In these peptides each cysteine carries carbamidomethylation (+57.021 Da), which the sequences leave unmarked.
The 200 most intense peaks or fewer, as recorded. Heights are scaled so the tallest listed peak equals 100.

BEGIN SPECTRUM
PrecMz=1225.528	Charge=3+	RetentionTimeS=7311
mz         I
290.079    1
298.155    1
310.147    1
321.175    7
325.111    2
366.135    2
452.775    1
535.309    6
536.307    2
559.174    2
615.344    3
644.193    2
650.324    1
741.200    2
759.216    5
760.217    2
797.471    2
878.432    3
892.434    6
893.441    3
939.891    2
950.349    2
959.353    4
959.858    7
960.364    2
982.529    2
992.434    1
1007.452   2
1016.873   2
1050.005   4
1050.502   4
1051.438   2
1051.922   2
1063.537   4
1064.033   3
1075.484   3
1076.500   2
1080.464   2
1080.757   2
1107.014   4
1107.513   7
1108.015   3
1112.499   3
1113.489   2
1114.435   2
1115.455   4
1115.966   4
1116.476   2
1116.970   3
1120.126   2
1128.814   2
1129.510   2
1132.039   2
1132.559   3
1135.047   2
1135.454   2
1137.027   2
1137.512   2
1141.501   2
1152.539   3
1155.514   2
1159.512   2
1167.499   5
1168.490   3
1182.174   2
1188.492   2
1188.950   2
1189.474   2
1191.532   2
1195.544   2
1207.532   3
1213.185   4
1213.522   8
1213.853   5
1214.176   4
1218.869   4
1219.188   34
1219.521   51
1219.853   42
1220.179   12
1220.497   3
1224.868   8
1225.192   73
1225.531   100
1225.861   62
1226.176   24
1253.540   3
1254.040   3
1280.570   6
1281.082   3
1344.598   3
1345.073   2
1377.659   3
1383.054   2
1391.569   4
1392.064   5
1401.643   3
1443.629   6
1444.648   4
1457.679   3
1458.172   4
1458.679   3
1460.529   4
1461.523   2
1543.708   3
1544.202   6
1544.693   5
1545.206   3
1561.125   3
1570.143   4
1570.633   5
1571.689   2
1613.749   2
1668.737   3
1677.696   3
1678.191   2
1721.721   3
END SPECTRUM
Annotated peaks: y3 (321.175) | y5 (535.309) | y10 (1137.512) | b2 (290.079) | b5 (644.193) | b6 (759.216) | b9 (1114.435) | b12 (1460.529) | b28^2 (1677.696) | y14-17 (1613.749) | b6-18 (741.200) | b19-18^2 (1113.489) | precursor^3 (1225.531) | b6+i (760.217) | precursor^3+i (1225.861) | b12+i (1461.523) | b28^2+i (1678.191)
Possible identities:
1) ECCHGDLLECADDRAELAKYMCENQATISSK, probability 90%
Molecular formula: C147H236N44O56S5 | Protein: Albumin (Alb, P07724) | Residues: 268-298 | Observed mass: 3673.562 Da | Order not fixed by the main ion series: E1-C2, C3-G5, L7-E9, C10-D12, D13-M21, C22-A26, T27-I28, S29-K31

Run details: The study covers Homo sapiens and Mus musculus. Peptides were generated by digestion with trypsin. Acquisition instrument: Q Exactive.